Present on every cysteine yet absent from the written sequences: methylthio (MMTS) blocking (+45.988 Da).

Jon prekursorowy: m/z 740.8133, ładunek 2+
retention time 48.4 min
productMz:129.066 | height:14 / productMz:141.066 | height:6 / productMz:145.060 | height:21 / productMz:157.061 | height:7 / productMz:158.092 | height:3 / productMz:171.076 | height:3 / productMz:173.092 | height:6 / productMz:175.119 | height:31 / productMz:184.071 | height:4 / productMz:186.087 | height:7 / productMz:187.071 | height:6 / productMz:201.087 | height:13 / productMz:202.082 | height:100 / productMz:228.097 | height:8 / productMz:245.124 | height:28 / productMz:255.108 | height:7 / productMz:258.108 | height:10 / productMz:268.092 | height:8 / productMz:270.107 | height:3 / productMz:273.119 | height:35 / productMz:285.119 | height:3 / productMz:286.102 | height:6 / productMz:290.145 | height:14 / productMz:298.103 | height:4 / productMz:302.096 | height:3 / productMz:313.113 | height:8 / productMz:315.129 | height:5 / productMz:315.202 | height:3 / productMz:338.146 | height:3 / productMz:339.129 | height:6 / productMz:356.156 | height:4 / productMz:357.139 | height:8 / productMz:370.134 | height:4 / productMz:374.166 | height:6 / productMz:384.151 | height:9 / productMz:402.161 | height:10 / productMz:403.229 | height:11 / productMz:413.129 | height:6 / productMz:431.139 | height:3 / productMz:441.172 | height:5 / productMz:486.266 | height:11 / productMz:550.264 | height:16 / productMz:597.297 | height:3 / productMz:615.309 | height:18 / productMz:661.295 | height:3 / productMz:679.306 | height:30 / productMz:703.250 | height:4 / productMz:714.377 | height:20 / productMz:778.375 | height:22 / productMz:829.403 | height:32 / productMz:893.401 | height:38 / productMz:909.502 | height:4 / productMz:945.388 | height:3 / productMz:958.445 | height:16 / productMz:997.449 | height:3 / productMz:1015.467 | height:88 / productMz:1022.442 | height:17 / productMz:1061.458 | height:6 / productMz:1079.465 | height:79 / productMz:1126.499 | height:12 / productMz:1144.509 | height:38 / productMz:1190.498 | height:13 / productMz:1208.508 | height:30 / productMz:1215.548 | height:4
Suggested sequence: SGGAEGEDVEM(+15.99)LDR (very high, 99%)
Modifications: oxidation on M11
Elemental formula: C57H93N17O27S
Mass error: -1.8 ppm
Explained intensity: 88%
Residues whose order the peaks leave open: S1-G2
Peaks accounted for:
productMz:129.066 | height:14 | id:internal GA / productMz:141.066 | height:6 | id:? / productMz:145.060 | height:21 | id:b2 / productMz:157.061 | height:7 | id:? / productMz:158.092 | height:3 | id:y1-NH3 / productMz:171.076 | height:3 | id:? / productMz:173.092 | height:6 | id:internal AE-CO / productMz:175.119 | height:31 | id:y1 / productMz:184.071 | height:4 | id:b3-H2O / productMz:186.087 | height:7 | id:internal GGA / productMz:187.071 | height:6 | id:internal EG / productMz:201.087 | height:13 | id:internal AE / productMz:202.082 | height:100 | id:b3 / productMz:228.097 | height:8 | id:? / productMz:245.124 | height:28 | id:a4 / productMz:255.108 | height:7 | id:b4-H2O / productMz:258.108 | height:10 | id:internal GAE / productMz:268.092 | height:8 | id:? / productMz:270.107 | height:3 | id:? / productMz:273.119 | height:35 | id:b4 / productMz:285.119 | height:3 | id:? / productMz:286.102 | height:6 | id:? / productMz:290.145 | height:14 | id:y2 / productMz:298.103 | height:4 | id:? / productMz:302.096 | height:3 | id:internal GED / productMz:313.113 | height:8 | id:? / productMz:315.129 | height:5 | id:internal GGAE / productMz:315.202 | height:3 | id:? / productMz:338.146 | height:3 | id:? / productMz:339.129 | height:6 | id:? / productMz:356.156 | height:4 | id:? / productMz:357.139 | height:8 | id:? / productMz:370.134 | height:4 | id:? / productMz:374.166 | height:6 | id:a5 / productMz:384.151 | height:9 | id:b5-H2O / productMz:402.161 | height:10 | id:b5 / productMz:403.229 | height:11 | id:y3 / productMz:413.129 | height:6 | id:? / productMz:431.139 | height:3 | id:internal EGED / productMz:441.172 | height:5 | id:b6-H2O / productMz:486.266 | height:11 | id:y4-CH4SO / productMz:550.264 | height:16 | id:y4 / productMz:597.297 | height:3 | id:? / productMz:615.309 | height:18 | id:y5-CH4SO / productMz:661.295 | height:3 | id:y5-H2O / productMz:679.306 | height:30 | id:y5 / productMz:703.250 | height:4 | id:b8 / productMz:714.377 | height:20 | id:y6-CH4SO / productMz:778.375 | height:22 | id:y6 / productMz:829.403 | height:32 | id:y7-CH4SO / productMz:893.401 | height:38 | id:y7 / productMz:909.502 | height:4 | id:? / productMz:945.388 | height:3 | id:? / productMz:958.445 | height:16 | id:y8-CH4SO / productMz:997.449 | height:3 | id:? / productMz:1015.467 | height:88 | id:y9-CH4SO / productMz:1022.442 | height:17 | id:y8 / productMz:1061.458 | height:6 | id:y9-H2O / productMz:1079.465 | height:79 | id:y9 / productMz:1126.499 | height:12 | id:? / productMz:1144.509 | height:38 | id:y10-CH4SO / productMz:1190.498 | height:13 | id:y10-H2O / productMz:1208.508 | height:30 | id:y10 / productMz:1215.548 | height:4 | id:y11-CH4SO

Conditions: Taxonomy: Marchantia polymorpha. Proteolytic enzyme: trypsin. Data were collected with HCD fragmentation on Orbitrap Exploris 480.